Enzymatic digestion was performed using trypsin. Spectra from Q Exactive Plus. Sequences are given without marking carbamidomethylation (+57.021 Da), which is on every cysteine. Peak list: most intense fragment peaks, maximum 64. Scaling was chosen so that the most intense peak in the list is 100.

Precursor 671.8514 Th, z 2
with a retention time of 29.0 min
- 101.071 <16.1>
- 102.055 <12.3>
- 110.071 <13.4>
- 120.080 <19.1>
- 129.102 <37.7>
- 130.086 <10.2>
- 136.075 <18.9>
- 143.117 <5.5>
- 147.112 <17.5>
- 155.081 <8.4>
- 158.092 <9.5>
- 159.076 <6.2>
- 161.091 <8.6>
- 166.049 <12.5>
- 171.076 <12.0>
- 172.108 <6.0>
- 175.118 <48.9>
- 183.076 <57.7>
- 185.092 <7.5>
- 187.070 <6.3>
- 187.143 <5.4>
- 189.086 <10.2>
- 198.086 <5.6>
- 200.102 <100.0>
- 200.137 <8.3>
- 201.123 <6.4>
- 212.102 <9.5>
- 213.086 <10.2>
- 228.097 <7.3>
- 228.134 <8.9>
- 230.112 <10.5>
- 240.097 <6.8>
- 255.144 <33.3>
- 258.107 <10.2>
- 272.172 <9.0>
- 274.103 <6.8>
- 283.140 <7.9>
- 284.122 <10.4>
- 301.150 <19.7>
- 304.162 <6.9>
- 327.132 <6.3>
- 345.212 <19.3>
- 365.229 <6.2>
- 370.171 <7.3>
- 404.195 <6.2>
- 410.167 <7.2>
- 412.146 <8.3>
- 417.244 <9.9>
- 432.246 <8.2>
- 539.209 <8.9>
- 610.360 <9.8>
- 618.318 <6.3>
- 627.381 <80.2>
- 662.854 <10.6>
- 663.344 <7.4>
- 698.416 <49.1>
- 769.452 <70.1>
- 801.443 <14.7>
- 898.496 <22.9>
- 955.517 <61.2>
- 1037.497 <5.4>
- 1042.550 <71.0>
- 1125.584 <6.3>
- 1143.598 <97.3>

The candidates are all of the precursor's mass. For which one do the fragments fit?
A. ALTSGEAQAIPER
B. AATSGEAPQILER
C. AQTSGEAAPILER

Select C (AQTSGEAAPILER).

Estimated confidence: almost certain, 99%
Annotated peaks:
101.07,imm Q
102.06,imm E
158.09,y_1-NH3
159.08,internal-GE-CO
161.09,internal-TS-CO
171.08,internal-TS-H2O
172.11,a_2
175.12,y_1
183.08,b_2-NH3
187.07,internal-GE
189.09,internal-TS
200.10,b_2
212.10,internal-QT-H2O
230.11,internal-QT
240.10,internal-GEA-H2O
258.11,internal-GEA
274.10,internal-SGE
283.14,b_3-H2O
284.12,b_3-NH3
301.15,b_3
304.16,y_2
370.17,b_4-H2O
417.24,y_3
610.36,y_5-NH3
627.38,y_5
698.42,y_6
769.45,y_7
898.50,y_8
955.52,y_9
1042.55,y_10
1125.58,y_11-H2O
1143.60,y_11